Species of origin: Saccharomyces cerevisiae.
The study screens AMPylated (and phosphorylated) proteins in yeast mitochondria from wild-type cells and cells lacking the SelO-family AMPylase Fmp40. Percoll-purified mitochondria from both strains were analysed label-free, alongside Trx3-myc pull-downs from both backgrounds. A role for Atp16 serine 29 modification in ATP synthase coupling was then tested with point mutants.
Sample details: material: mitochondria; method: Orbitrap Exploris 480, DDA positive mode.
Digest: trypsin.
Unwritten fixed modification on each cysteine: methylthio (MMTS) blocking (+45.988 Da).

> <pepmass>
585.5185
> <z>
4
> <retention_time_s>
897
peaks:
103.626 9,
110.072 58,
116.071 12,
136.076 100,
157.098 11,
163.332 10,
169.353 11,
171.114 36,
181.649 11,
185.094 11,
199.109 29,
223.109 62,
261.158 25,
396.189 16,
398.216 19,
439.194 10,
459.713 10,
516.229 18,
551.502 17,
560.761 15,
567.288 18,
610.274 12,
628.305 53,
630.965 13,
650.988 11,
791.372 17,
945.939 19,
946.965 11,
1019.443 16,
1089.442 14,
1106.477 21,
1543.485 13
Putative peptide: TPSYSTSSHTIASGGNYTEHNK (0.90)
Mods: none | Monoisotopic mass: 2338.0462 Da | Precursor mass error: -0.5 ppm | Share of listed intensity explained: 65% | Bonds covered: 8 of 21 | Species: Saccharomyces cerevisiae | Residues whose order the peaks leave open: T1-P2, S3-Y4, S5-A12, G14-N16, T18-E19, N21-K22
Peak labels:
110.072  imm(H)
136.076  imm(Y)
157.098  int(PS-CO)
171.114  a2
185.094  int(PS)
199.109  b2
261.158  y2
396.189  y6(2+)
398.216  y3
516.229  b10-H2O(2+)
628.305  y5
630.965  y18(3+)
791.372  y6
945.939  y18(2+)
1019.443  y9
1106.477  y10